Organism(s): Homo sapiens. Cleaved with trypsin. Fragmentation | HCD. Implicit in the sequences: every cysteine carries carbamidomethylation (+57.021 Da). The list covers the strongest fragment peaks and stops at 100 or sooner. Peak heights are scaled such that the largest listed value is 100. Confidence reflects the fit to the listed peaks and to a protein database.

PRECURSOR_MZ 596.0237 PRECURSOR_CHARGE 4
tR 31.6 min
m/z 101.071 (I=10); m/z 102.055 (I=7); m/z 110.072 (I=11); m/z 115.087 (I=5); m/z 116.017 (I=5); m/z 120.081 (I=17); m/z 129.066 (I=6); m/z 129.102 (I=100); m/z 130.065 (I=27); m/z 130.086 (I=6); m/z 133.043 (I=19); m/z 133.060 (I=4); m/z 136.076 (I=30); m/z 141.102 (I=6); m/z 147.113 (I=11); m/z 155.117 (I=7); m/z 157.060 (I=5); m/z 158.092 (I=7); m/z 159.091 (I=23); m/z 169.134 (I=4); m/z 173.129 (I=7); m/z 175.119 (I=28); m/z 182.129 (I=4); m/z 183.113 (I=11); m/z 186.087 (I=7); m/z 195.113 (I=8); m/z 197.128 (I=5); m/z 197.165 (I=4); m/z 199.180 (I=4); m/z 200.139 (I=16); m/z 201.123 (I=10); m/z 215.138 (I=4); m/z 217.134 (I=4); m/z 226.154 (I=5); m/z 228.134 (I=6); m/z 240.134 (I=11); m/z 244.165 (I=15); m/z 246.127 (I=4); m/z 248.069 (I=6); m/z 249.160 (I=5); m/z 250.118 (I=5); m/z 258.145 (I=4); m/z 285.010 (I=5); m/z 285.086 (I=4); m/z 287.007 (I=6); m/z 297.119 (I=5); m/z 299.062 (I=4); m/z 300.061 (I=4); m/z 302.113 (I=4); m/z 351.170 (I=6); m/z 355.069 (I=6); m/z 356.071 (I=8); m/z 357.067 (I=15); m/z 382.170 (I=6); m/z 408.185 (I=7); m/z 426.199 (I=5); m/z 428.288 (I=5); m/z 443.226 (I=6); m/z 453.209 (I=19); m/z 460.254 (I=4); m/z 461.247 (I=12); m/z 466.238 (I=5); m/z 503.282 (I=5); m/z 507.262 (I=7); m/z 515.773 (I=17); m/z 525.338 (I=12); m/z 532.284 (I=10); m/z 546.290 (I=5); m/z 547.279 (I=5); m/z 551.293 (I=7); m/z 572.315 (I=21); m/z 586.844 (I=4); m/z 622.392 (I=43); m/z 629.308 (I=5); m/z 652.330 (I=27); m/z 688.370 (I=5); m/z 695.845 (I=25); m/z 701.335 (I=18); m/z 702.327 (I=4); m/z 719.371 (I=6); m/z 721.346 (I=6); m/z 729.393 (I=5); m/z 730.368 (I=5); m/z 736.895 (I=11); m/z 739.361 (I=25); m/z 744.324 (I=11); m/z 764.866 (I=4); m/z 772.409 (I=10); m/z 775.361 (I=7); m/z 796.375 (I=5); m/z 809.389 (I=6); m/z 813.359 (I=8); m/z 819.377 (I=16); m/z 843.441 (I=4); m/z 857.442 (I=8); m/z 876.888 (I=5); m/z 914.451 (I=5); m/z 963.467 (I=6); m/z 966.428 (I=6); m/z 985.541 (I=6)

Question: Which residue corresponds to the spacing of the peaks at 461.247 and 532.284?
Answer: The residue matching the gap of 71.037 is alanine (A), residue mass 71.037.

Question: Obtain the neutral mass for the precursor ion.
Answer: 2380.066 Da; that is (m/z − 1.00728) times 4.

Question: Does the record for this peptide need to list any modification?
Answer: None.

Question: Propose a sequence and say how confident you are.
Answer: KEGQWDCSSCLVRNEANATR (confidence 99%)

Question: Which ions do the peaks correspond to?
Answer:
ion	m/z
Imm-Q	101.071
Imm-E	102.055
Imm-C(cam)	133.043
y1-NH3	158.092
Imm-W	159.091
y1	175.119
b2-H2O	240.134
b2	258.145
b4-NH3	426.199
b4	443.226
y4	461.247
y8(2+)	466.238
y9-NH3(2+)	507.262
y9(2+)	515.773
y5	532.284
y10(2+)	572.315
b5	629.308
y11(2+)	652.330
y12(2+)	695.845
y13(2+)	739.361
b6	744.324
y7	775.361
y14(2+)	819.377
y15(2+)	876.888
y8-NH3	914.451

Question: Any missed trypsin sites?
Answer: The number of missed sites is 2: after K1 and R13.

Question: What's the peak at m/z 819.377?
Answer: Identity of m/z 819.377: y14(2+) - the last 14 residues (CSSCLVRNEANATR), charge 2+.

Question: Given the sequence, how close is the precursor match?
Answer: Theoretical m/z = 596.0235, thus error = +0.4 ppm.